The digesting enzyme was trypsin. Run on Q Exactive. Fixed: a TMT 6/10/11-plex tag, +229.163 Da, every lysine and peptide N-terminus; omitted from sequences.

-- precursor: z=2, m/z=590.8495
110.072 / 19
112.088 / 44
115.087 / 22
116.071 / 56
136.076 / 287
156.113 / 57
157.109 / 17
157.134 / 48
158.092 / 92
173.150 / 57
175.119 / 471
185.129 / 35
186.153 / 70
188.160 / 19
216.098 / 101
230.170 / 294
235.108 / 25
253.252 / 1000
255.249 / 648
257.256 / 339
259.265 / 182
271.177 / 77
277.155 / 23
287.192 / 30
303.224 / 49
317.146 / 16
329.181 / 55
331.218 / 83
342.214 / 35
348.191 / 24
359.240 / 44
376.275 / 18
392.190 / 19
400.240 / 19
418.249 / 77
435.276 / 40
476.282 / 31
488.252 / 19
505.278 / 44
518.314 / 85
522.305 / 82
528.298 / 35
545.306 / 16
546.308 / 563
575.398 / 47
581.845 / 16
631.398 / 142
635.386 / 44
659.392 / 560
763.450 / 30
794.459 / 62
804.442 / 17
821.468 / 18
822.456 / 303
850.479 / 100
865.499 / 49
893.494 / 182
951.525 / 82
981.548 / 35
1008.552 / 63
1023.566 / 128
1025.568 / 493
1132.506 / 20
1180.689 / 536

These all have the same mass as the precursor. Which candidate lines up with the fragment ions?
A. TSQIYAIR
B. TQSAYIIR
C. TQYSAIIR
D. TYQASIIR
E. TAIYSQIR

TSQIYAIR, candidate A.

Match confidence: 0.99
What each peak is:
Imm-R-NH3 112.088
Imm-Y 136.076
y1-H2O 157.109
y1-NH3 158.092
y1 175.119
tag ion 230.170
y2-NH3 271.177
a1 303.224
SQI internal 329.181
b1 331.218
y3-NH3 342.214
IYA internal 348.191
y3 359.240
b2-H2O 400.240
b2 418.249
y4-NH3 505.278
a3 518.314
y4 522.305
b3-H2O 528.298
b3 546.308
precursor-H2O²⁺ 581.845
a4 631.398
y5 635.386
b4 659.392
y6 763.450
a5 794.459
b5-H2O 804.442
b5 822.456
y7 850.479
a6 865.499
b6 893.494
precursor 1180.689